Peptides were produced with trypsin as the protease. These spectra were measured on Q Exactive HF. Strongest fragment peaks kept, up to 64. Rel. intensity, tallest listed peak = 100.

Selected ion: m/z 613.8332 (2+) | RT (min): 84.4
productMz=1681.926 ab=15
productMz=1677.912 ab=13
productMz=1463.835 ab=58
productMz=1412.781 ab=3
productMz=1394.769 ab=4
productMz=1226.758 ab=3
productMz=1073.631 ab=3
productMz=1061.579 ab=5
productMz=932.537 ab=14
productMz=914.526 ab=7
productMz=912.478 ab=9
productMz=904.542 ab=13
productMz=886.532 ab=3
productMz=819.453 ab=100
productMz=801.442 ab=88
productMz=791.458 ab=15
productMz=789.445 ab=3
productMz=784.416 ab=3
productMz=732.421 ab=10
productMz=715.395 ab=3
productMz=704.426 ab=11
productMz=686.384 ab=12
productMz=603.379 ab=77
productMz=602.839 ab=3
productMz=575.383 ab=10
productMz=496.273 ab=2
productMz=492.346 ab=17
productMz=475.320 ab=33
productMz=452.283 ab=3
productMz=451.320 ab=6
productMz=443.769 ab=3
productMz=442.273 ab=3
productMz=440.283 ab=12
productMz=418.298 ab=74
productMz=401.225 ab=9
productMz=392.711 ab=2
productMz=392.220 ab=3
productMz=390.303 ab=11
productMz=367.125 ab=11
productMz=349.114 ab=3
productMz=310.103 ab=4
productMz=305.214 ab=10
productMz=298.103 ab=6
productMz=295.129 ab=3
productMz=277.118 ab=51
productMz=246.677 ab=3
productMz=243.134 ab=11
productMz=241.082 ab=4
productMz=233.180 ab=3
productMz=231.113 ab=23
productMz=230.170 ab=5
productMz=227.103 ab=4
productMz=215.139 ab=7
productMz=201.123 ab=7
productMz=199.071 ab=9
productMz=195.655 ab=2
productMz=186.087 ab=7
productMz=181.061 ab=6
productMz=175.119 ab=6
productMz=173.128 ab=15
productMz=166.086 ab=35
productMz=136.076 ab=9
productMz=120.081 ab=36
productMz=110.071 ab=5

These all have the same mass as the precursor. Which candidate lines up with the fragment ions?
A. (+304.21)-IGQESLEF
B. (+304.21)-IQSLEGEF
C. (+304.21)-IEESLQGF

Best fit: A

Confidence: very strong, 99%
Peaks accounted for:
y1	166.09
y2	295.13
b1	418.30
b2	475.32
b3	603.38
b4	732.42
b5	819.45
b6	932.54
b7	1061.58
y2-H2O	277.12
b4-NH3	715.40
b5-H2O	801.44
b6-H2O	914.53
a1	390.30
a3	575.38
a4	704.43
a5	791.46
a6	904.54
int. SL-CO	173.13
int. GQ	186.09
int. SL	201.12
int. LE-CO	215.14
int. LE	243.13
Imm-F	120.08
whole tag	305.21